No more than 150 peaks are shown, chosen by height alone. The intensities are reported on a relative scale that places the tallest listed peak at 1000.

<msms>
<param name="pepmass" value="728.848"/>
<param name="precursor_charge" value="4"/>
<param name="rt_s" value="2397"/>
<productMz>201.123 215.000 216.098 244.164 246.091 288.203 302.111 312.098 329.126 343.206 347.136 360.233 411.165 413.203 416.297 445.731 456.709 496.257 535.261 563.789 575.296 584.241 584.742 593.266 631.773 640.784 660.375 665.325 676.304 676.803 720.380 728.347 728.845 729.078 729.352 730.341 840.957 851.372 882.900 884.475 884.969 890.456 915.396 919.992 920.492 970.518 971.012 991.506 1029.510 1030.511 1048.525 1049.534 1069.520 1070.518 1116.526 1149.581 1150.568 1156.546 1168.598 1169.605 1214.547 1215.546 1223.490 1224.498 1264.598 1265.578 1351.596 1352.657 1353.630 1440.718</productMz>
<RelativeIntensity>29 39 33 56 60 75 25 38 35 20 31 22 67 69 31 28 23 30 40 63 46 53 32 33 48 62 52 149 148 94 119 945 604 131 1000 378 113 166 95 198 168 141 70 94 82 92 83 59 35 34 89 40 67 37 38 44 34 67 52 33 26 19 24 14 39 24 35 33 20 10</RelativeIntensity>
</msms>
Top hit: KDNGEFSHHDLAPSLDTGTTEEDRLK - very likely, 90%
PTMs: none
Molecular formula: C122H190N36O47
Monoisotopic mass: 2911.3584 Da
Share of listed intensity explained: 26%
Bonds covered: 11 of 25
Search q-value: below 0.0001
Source protein: Nuclear pore complex protein Nup107 (Nup107, Q8BH74)
Taxon: Mus musculus
Neutral mass: 2911.363 Da
Order taken from the database: K1-H8, H9-D10, P13-L15, T20-E21, E22-D23, R24-K26
Marked peaks: 413.20 int(PSLD), 416.30 y(3)+, 445.73 y(7)++, 496.26 y(8)++, 575.30 y(10)++, 584.24 b(10)++, 584.74 b(10)++ isotope, 631.77 b(11)-H2O++, 640.78 b(11)++, 660.38 y(5)+, 676.30 b(12)++, 676.80 b(12)++ isotope, 728.85 prec++++, 890.46 y(7)+, 915.40 b(8)+, 991.51 y(8)+, 1048.53 y(9)+, 1049.53 y(9)+ isotope, 1149.58 y(10)+, 1264.60 y(11)+, 1351.60 b(12)+

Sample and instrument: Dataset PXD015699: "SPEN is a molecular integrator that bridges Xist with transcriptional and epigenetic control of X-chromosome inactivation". This sample is of Mus musculus origin. Experimental condition: material: nuclear extract; extract: GFP-trap immunoprecipitate. The digesting enzyme was trypsin. Mass spectrometer: Q Exactive HF-X. Fragmentation method: HCD.